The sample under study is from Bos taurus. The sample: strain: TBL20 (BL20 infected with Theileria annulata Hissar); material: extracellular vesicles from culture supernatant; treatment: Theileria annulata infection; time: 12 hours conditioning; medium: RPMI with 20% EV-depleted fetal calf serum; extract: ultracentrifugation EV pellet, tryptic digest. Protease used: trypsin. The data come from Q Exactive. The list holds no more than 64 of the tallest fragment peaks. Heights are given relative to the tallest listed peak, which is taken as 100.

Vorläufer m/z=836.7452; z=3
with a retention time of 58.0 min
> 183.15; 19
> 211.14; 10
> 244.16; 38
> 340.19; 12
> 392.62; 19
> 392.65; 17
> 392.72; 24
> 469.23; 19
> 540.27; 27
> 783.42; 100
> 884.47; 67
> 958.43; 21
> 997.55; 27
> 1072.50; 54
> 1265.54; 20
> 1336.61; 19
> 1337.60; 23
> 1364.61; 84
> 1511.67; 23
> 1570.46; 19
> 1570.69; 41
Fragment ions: 783.42 y7, 1364.61 b12, 884.47 y8, 1072.50 b10, 244.16 y2, 997.55 y9, 540.27 internal PIEEA, 1511.67 b13, 469.23 internal PIEE, 1336.61 a12, 183.15 internal PI-CO, 340.19 internal PIE, 211.14 internal PI
Matches:
1. VGSYGPRPEEYEFLTPIEEAPK | 90%
Mods: none
Chemical formula: C115H170N26O37
Monoisotopic mass: 2507.2220 Da
Error: -3.3 ppm
Share of listed intensity explained: 73%
Bonds covered: 6 of 21
Organism: Bos taurus